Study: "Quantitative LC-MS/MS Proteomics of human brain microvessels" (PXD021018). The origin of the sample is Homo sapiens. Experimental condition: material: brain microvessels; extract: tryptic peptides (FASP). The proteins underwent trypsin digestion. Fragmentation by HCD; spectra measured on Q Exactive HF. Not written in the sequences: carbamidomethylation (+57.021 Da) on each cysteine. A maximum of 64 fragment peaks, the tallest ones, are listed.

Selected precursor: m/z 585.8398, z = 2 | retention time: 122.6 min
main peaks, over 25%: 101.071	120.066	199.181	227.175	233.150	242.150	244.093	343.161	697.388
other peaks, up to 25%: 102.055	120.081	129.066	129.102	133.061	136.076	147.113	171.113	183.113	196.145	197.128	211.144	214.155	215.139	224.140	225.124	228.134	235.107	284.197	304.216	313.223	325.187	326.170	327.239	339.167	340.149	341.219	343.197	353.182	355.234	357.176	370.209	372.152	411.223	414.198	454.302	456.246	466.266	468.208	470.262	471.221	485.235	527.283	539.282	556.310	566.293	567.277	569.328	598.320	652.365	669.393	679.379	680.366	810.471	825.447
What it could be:
* IIGAVDQIQLT [99%]
Modifications: none | Formula: C52H91N13O17 | Monoisotopic mass: 1169.6656 Da | Intensity explained: 73% | Bonds covered: 9 of 10 | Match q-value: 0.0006 | Protein match: Caveolae-associated protein 1 (CAVIN1, Q6NZI2) | Protein's organism: Homo sapiens | Peptide ends: one end was not made by the enzyme | Order not shown by the fragments: none
Peak labels:
199.181 → a2
120.066 → y1
227.175 → b2
244.093 → int(DQ)
233.150 → y2
697.388 → b7
242.150 → int(QI)
101.071 → immonium Q
343.161 → int(VDQ)
355.234 → b4
341.219 → int(IGAV)
284.197 → b3
357.176 → int(DQI)
215.139 → y2-18
343.197 → y3-18
214.155 → int(QI-28)
456.246 → int(VDQI)
485.235 → int(DQIQ)
228.134 → int(GAV)
454.302 → b5
327.239 → a4
569.328 → b6
102.055 → y1-18
810.471 → b8
370.209 → int(QIQ)
680.366 → b7-17
129.066 → int(GA)
679.379 → b7-18
171.113 → int(IG)
669.393 → a7
414.198 → int(AVDQ)